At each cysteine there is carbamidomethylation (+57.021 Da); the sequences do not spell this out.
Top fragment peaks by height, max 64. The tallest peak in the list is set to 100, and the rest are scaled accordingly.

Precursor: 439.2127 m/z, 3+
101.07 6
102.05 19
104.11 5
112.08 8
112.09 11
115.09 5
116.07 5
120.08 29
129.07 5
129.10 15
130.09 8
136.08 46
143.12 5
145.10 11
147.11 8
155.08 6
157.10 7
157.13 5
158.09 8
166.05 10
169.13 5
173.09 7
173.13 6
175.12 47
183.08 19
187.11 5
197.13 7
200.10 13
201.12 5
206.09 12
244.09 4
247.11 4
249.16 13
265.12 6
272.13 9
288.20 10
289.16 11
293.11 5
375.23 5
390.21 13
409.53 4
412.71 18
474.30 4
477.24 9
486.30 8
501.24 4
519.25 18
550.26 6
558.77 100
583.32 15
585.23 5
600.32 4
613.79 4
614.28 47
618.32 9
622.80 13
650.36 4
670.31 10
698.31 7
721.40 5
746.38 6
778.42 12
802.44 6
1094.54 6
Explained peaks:
101.07  Imm-Q
102.05  Imm-E
112.09  Imm-R-17
136.08  Imm-Y
158.09  y1-17
175.12  y1
183.08  b2-17
200.10  b2
272.13  y2-17
289.16  y2
390.21  y3
477.24  y8^2
501.24  y4-18
519.25  y4
550.26  y9-17^2
558.77  y9^2
585.23  b5
613.79  y10-18^2
614.28  y10-17^2
618.32  y5
622.80  y10^2
670.31  a6
698.31  b6
802.44  y7
Leading candidate: AQYEALVETNR + a sodium ion in place of a proton (+21.982 Da) (site open)
Confidence: 90%
Alternatives: none

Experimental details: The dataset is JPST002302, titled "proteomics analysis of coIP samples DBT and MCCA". Sample species: Mus musculus. The sample: genotype: wild type; treatment: anti-MCCA antibody pull-down. Enzymatic digestion was performed using trypsin. Spectra were recorded on Q Exactive using HCD fragmentation.